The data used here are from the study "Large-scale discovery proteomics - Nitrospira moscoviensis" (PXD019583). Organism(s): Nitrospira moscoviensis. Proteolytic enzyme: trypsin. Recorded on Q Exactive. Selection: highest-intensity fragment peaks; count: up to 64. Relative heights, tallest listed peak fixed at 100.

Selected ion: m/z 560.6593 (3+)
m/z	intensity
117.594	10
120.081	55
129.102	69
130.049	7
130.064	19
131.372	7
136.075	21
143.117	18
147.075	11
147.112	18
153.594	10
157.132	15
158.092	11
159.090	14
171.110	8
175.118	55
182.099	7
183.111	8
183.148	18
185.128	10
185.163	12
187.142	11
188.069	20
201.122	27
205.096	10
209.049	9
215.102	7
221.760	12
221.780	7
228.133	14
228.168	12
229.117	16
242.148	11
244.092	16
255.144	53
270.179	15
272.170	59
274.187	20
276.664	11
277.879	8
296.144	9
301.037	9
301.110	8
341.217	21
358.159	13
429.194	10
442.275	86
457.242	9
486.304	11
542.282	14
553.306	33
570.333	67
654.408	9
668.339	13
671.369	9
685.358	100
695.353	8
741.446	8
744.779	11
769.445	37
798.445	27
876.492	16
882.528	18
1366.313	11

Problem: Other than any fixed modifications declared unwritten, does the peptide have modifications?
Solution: None to report.

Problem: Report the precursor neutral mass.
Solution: Neutral mass: 1678.956 Da; formula: (m/z − 1.00728) × 3.

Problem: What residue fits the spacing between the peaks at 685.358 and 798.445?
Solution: A gap of 113.087 fits leucine or isoleucine (L/I), residue mass 113.084.

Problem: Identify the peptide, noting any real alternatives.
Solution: {"VKLAIEDLLDQGLPR": "confident, 98%"}

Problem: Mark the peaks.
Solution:
143.12	int(GL-CO)
157.13	int(LA-CO)
158.09	y1-NH3
171.11	int(GL)
175.12	y1
185.13	int(LA)
201.12	int(DL-CO)
228.17	b2
229.12	int(DL)
244.09	int(DQ)
255.14	y2-NH3
272.17	y2
358.16	int(IED)
429.19	int(AIED)
442.28	y4
553.31	y5-NH3
570.33	y5
654.41	b6
668.34	y6-NH3
685.36	y6
741.45	a7
769.45	b7
798.45	y7
882.53	b8

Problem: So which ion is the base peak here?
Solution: At m/z 685.358: y6, corresponding to the last 6 residues (DQGLPR), charge 1+.